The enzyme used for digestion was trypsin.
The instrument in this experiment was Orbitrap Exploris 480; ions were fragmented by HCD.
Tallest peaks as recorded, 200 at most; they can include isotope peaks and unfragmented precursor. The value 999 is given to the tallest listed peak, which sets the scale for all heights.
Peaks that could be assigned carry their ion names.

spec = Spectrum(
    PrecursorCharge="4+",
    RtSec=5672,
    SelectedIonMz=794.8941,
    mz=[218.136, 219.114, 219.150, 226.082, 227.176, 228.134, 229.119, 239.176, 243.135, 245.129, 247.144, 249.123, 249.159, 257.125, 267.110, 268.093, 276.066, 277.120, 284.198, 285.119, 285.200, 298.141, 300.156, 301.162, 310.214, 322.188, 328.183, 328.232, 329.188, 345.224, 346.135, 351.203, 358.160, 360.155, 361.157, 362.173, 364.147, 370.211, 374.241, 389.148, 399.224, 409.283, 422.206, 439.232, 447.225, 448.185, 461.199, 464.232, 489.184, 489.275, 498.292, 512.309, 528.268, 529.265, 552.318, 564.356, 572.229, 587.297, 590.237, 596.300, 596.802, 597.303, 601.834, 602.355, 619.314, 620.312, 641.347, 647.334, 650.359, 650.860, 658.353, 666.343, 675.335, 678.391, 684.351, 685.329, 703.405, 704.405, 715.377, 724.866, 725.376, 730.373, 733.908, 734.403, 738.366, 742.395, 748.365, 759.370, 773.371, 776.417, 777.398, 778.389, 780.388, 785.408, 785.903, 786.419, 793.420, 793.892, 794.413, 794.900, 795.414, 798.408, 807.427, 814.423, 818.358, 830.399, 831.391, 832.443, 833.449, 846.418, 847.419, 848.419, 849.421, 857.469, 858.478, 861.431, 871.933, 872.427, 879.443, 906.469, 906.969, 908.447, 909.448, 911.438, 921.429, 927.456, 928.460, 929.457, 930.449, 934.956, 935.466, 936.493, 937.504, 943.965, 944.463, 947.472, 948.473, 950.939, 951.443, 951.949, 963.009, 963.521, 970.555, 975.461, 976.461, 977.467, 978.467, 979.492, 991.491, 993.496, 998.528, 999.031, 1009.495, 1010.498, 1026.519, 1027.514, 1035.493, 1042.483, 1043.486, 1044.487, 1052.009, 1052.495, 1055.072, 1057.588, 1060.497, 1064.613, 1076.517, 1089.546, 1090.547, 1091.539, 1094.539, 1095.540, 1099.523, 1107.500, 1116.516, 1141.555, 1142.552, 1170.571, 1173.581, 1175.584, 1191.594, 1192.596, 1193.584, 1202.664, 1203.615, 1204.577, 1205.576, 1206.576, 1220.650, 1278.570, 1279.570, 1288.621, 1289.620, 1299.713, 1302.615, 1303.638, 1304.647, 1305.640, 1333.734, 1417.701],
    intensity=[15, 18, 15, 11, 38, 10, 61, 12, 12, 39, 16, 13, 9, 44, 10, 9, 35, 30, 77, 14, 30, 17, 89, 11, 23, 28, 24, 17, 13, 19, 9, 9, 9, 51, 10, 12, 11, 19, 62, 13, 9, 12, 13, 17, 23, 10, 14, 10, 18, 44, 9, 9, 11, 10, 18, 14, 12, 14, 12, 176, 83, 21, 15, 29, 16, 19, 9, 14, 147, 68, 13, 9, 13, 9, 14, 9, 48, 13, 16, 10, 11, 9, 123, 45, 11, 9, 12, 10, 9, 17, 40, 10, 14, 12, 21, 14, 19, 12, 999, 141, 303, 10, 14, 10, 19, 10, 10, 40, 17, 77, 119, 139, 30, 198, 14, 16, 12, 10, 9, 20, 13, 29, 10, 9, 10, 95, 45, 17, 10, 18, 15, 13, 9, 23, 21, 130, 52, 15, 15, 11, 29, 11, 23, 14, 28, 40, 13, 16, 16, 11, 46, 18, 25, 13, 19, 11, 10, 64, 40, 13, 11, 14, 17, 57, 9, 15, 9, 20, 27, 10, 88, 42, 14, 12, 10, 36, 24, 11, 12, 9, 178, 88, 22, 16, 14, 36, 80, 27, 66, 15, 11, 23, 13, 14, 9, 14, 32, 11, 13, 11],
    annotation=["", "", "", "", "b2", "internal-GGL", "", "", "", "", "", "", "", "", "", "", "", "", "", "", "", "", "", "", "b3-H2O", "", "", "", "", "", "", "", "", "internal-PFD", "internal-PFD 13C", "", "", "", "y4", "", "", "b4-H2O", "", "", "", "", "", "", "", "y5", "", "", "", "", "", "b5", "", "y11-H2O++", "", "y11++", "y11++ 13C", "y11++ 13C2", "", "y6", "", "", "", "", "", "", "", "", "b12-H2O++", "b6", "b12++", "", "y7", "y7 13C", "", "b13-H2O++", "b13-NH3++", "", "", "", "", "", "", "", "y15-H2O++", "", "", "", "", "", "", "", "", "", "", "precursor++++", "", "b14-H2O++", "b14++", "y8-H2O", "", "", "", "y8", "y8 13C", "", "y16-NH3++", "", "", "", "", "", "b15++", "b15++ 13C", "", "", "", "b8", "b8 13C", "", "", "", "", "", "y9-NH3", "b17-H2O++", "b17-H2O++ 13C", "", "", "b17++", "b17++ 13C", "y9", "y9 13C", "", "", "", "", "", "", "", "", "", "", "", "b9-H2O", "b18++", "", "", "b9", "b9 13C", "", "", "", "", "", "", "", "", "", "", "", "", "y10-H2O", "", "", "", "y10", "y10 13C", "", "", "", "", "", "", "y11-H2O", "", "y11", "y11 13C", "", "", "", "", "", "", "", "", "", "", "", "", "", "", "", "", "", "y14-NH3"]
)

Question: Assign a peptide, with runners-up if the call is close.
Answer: {"IITVHNDDTKETVFESGVPFDETIDGGLK": "very strong, 99%"}
Probable second peptide in the scan: GAQIYSIPIGGMVQR, charge 2, m/z 795.43; its peaks: b3 257.125, b4 370.211, y6 647.334, y8 857.469, y9 970.555, y10 1057.588, y11 1220.650, y12 1333.734